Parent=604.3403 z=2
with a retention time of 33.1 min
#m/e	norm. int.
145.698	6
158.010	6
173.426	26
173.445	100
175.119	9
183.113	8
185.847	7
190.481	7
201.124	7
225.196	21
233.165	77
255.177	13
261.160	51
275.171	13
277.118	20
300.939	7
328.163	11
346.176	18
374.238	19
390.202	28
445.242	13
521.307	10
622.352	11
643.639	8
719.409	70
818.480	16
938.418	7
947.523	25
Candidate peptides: {"IFEVPTFVGAK": "confident"}
Modifications: none
Molecular formula: C59H90N12O15
Monoisotopic mass: 1206.6649 Da
Error: +1.0 ppm
Share of listed intensity explained: 63%
Bonds covered: 7 of 10
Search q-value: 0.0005
Protein match: Transcriptional regulator, LysR family (CD630_23450, Q185L9)
Position in protein: 124-134
Order not shown by the fragments: I1-F2, G9-K11
Assignments: y2-NH3 (201.124), a2 (233.165), b2 (261.160), y3 (275.171), internal FE (277.118), internal PTF-H2O (328.163), internal PTF (346.176), y4 (374.238), b3 (390.202), internal VPTF (445.242), y5 (521.307), y6 (622.352), y7 (719.409), y8 (818.480), y9 (947.523)

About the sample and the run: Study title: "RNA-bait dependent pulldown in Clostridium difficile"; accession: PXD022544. The biological material was derived from Clostridioides difficile 630. Sample conditions: strain: 630; material: cell lysate; extract: RNA-bait pull-down eluate (streptavidin beads). Digestion enzyme: trypsin. For these measurements the instrument was Orbitrap Fusion and fragmentation was done by HCD.